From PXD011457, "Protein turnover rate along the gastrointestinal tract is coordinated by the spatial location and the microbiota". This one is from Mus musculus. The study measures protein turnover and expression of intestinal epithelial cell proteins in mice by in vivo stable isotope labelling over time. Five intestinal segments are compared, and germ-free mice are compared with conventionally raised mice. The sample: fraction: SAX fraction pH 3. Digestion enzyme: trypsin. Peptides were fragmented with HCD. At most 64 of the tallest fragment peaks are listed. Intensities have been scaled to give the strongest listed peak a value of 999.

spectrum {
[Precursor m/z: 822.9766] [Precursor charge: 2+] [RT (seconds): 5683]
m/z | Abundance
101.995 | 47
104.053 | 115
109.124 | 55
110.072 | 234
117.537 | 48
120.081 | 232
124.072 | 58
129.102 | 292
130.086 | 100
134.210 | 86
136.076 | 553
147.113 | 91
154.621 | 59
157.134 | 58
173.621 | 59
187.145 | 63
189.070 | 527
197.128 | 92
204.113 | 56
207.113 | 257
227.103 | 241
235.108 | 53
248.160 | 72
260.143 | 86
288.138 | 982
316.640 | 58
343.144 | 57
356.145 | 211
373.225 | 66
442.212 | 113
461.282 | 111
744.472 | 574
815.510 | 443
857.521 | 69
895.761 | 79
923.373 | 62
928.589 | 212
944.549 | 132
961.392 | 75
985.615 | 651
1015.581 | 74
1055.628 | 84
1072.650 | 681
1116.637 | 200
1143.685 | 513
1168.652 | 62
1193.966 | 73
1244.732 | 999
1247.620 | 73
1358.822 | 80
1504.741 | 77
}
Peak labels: immonium M 104.053 | y1-H2O 129.102 | y1-NH3 130.086 | y1 147.113 | b2 189.070 | a3 260.143 | b3 288.138 | y4 461.282 | y7 744.472 | y8 815.510 | y9 928.589 | y10 985.615 | y11-NH3 1055.628 | y11 1072.650 | y12 1143.685 | y13 1244.732
Likeliest peptide: MGVITASGLAGLLSARK (0.99)
Theoretical neutral mass: 1643.9393 Da
Precursor mass error: -0.4 ppm
Intensity explained: 62%
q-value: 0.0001
Order not fixed by the main ion series: M1-G2, G11-L13, S14-R16